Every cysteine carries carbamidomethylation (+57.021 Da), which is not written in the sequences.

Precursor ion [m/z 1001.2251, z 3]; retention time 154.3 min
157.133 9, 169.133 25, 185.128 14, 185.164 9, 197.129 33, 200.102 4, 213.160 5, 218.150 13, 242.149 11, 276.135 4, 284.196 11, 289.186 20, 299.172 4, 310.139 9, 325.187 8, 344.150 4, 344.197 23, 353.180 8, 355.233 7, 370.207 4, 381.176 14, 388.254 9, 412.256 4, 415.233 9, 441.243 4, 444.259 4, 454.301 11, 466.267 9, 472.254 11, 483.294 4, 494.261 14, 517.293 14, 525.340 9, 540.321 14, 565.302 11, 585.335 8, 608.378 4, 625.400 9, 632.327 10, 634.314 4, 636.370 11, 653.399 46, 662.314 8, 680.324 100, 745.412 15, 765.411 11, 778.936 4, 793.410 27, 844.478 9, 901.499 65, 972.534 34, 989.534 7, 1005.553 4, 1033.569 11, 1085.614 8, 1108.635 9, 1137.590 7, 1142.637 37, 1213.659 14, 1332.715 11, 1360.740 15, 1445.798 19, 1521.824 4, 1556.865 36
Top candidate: LVAQAGLPPDALADIPVFAGLAGVIDEVAAK (prob. 99%)
Mods: none
Molecular formula: C138H225N33O41
Mass error: -0.0 ppm
Bonds covered: 22 of 30
Protein match: BadF/BadG/BcrA/BcrD ATPase family protein (SPO1841, Q5LSC7)
Order taken from the database: L1-V2, P8-A11, L12-D14, P16-V17, A30-K31
Marked peaks: AL-CO internal (157.133); PV-CO internal (169.133); AL internal (185.128); a_2+ (185.164); PV internal (197.129); AQ internal (200.102); b_2+ (213.160); y_2+ (218.150); AGL internal (242.149); FAG internal (276.135); b_3+ (284.196); y_3+ (289.186); VAQ internal (299.172); PPD internal (310.139); PVF internal (344.197); VAQA internal (370.207); PPDA internal (381.176); y_4+ (388.254); b_4+ (412.256); PVFA internal (415.233); b_5-NH3+ (466.267); PVFAG internal (472.254); b_5+ (483.294); PPDAL internal (494.261); y_5+ (517.293); b_6+ (540.321); PVFAGL internal (585.335); a_7+ (625.400); y_6+ (632.327); b_7-NH3+ (636.370); b_7+ (653.399); y_7+ (745.412); y_16++ (778.936); y_8+ (844.478); y_9+ (901.499); y_10+ (972.534); b_11+ (1033.569); y_11+ (1085.614); y_12+ (1142.637); y_13+ (1213.659); b_14+ (1332.715); y_14+ (1360.740); b_15+ (1445.798); y_16+ (1556.865)

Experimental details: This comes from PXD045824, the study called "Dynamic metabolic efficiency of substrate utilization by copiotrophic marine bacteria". The study's record names Alteromonas macleodii and Ruegeria pomeroyi DSS-3. Sample details: strain: DSS-3; material: cells; medium: glucose + acetate. Cleaved with trypsin. Instrument: Orbitrap Fusion.